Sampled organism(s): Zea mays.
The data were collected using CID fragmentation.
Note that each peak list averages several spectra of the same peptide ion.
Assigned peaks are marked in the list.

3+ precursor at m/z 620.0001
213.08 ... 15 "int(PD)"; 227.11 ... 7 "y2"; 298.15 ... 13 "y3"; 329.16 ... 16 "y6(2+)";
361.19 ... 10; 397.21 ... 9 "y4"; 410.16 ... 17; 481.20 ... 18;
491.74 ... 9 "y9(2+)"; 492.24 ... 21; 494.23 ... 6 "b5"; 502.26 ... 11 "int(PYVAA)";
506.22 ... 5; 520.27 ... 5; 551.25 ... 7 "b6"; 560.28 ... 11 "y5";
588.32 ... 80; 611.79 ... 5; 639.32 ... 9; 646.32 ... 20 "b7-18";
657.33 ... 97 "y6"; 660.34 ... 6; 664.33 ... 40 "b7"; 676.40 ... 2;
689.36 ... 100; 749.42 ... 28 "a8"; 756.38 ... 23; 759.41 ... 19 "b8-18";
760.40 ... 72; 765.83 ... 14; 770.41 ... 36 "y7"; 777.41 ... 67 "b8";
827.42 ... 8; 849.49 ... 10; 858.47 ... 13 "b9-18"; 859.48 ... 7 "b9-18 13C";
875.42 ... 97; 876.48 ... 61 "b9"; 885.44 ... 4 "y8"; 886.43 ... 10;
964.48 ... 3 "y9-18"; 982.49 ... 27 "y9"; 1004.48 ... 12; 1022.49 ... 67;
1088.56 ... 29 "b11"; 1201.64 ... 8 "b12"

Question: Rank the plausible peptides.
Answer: EAGVHGLIVPDLPYVAAH
Reliability: very strong